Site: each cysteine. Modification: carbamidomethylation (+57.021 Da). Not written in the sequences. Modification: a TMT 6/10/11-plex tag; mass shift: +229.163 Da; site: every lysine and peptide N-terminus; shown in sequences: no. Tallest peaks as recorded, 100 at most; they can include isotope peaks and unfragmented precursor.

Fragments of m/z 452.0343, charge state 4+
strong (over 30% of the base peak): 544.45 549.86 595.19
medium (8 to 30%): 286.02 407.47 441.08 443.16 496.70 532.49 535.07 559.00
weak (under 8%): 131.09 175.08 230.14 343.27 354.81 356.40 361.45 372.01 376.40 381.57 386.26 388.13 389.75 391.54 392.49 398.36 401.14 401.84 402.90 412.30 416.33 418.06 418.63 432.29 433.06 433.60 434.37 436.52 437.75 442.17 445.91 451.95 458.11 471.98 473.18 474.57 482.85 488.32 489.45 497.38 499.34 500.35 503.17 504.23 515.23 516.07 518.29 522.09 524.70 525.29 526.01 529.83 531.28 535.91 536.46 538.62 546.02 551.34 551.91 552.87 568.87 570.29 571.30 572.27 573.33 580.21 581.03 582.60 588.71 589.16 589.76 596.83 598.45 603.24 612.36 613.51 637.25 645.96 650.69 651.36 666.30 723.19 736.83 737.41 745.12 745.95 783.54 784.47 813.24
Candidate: IVGLQTEAPLKR and a sodium ion in place of a proton (+21.982 Da), position not fixed by the fragments
Chance of being right: 40%
Peak identities: y1 = 175.08; y5^2 = 407.47; b1 = 343.27; b3 = 499.34; b4 = 612.36; b7^2 = 496.70; y2 or b8^2 = 532.49; b3 13C = 500.35; b4 13C = 613.51

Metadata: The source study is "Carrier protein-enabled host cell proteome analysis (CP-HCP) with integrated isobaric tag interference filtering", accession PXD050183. Derived from Escherichia coli. Sample details: strain: DH5-alpha; material: cell lysate digest; medium: LB broth. The protease used was trypsin. Instrument: Orbitrap Fusion; fragmentation: CID. Fragments were measured at unit resolution, so match them within 0.5 m/z.